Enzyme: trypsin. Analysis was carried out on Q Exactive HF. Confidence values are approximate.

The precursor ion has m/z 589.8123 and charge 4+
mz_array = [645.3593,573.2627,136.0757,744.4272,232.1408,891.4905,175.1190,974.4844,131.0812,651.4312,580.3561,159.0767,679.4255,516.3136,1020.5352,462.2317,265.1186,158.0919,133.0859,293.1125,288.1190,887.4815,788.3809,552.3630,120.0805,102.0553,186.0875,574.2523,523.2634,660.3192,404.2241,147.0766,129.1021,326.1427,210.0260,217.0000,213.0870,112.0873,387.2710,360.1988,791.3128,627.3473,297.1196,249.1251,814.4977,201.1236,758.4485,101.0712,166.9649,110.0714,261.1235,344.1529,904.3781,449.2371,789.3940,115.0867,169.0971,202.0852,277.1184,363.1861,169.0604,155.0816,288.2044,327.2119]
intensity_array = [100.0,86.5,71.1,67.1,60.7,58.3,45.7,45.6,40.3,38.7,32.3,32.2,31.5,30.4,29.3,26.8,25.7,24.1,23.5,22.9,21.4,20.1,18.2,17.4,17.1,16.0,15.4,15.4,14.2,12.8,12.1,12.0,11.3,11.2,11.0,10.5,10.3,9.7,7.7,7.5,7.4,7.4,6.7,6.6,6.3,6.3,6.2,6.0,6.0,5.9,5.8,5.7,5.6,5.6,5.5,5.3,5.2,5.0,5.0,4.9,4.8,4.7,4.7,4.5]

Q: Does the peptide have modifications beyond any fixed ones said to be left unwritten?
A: None to report.

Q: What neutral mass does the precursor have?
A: 2355.220 Da, i.e. (m/z − 1.00728) × 4.

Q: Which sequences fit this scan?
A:
#1 GLRPGVVYEGQLISVQHYGQR (prob. 0.90)

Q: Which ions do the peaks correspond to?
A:
| m/z | ion |
|---|---|
| 136.0757 | immonium Y |
| 232.1408 | b5-H2O^2+ |
| 175.1190 | y1 |
| 974.4844 | y8 |
| 651.4312 | a7 |
| 580.3561 | b6 |
| 679.4255 | b7 |
| 158.0919 | y1-NH3 |
| 788.3809 | y6 |
| 552.3630 | a6 |
| 102.0553 | immonium E |
| 523.2634 | y4 |
| 660.3192 | y5 |
| 112.0873 | immonium R-NH3 |
| 360.1988 | y3 |
| 101.0712 | immonium Q |
| 110.0714 | immonium H |
| 327.2119 | b3 |

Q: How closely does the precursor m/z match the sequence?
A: The m/z calculates to 589.8185, so the error is -10.5 ppm.

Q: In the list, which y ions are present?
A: y1, y3, y4, y5, y6 and y8.